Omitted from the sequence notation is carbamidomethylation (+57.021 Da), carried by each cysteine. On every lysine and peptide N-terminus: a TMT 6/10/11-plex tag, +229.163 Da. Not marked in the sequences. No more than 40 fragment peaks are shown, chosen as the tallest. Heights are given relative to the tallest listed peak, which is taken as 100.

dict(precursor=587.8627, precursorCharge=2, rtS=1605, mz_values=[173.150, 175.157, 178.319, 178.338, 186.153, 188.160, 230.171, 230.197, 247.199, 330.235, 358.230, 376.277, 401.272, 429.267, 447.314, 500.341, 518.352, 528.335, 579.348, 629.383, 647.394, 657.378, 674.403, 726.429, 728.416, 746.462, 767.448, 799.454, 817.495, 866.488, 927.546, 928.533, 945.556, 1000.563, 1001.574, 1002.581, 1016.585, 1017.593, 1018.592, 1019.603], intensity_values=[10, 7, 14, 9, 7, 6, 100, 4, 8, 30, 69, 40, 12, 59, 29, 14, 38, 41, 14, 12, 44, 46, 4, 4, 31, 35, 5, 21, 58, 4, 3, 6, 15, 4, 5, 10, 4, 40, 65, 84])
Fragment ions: 376.277: y(1), 447.314: y(2), 518.352: y(3), 647.394: y(4), 746.462: y(5), 817.495: y(6), 358.230: b(1), 429.267: b(2), 528.335: b(3), 657.378: b(4), 728.416: b(5), 799.454: b(6), 629.383: y(4)-H2O, 330.235: a(1), 401.272: a(2), 500.341: a(3), 579.348: p-NH3++, 230.171: cleaved tag
Possible peptides:
1) QAVEAAK | 99%
Modified residues: only the fixed ones
Chemical formula: C46[13C]8H93N11[15N]2O15
Monoisotopic mass: 1173.7123 Da
Mass error: -1.3 ppm
Backbone bonds with an ion: 6 of 6
Source protein: Small ribosomal subunit protein mS22 (MRPS22, P82650)
Residues: 117-123
Protein's organism: Homo sapiens
Order taken from the database: none

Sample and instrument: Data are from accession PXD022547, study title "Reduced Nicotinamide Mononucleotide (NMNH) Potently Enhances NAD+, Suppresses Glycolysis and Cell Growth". Sample species: Homo sapiens. The sample: material: cultured cells. For digestion, trypsin was used. Instrument: Orbitrap Fusion Lumos, HCD.